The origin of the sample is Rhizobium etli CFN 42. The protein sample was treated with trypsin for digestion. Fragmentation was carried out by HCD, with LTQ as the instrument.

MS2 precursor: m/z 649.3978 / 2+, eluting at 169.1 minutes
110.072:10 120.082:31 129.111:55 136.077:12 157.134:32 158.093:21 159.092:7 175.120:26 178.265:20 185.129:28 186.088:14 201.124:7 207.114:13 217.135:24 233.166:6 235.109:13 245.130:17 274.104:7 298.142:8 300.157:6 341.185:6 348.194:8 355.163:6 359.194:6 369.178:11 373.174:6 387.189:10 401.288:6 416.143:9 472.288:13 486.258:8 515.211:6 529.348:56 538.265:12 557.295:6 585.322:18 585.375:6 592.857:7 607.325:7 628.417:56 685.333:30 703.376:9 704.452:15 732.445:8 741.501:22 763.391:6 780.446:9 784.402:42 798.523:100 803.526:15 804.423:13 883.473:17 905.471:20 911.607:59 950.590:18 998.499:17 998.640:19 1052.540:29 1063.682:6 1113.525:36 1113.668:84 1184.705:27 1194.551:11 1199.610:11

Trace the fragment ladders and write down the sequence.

The precursor has m/z 649.3978 and charge 2+, which gives a neutral mass of 1296.781 Da.

y ladder as read from the C-terminus, with water plus a proton (19.018) as the base:
y1 175.120: +156.102 = R
y3 401.288: +226.168 = maybe L/I + L/I
y ion 529.348: +128.060 = a gap consistent with Q, or A + G
y ion 628.417: +99.069 = V
y ion 741.501: +113.084 = L/I
y ion 798.523: +57.022 = G
y ion 911.607: +113.084 = L/I
y ion 998.640: +87.033 = S
y ion 1113.668: +115.028 = maybe D
y ion 1184.705: +71.037 = A
Last y ion to whole peptide (MH+): 113.08 = L/I

b series, read from the N-terminus, starting from a proton (1.007):
b2 185.129: +184.122 = a gap consistent with A + L/I
b3 300.157: +115.028 = maybe D
b4 387.189: +87.032 = S
b6 557.295: +170.106 = a gap consistent with A + V, or G + L/I

Combined: LA{115.028}SLGLV{128.060}{226.168}R. These steps give only the mass of each gap. Each L may be isoleucine.

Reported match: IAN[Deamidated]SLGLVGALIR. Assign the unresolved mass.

115.028 Da is N[Deamidated], whose residues add up to 115.027.
128.060 Da is GA, whose residues add up to 128.059.
226.168 Da is LI, whose residues add up to 226.168.
Peptide mass: 1296.777 Da (calculated).

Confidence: 99%
What each peak is: [(157.134, "a2"), (158.093, "y1-17"), (175.120, "y1"), (185.129, "b2"), (201.124, "int. SL"), (274.104, "int. AN[Deamidated]S"), (300.157, "b3"), (359.194, "a4"), (369.178, "b4-18"), (373.174, "int. N[Deamidated]SLG"), (387.189, "b4"), (401.288, "y3"), (529.348, "y5"), (557.295, "b6"), (592.857, "y12^2+"), (628.417, "y6"), (741.501, "y7"), (798.523, "y8"), (911.607, "y9"), (998.640, "y10"), (1113.668, "y11"), (1184.705, "y12")]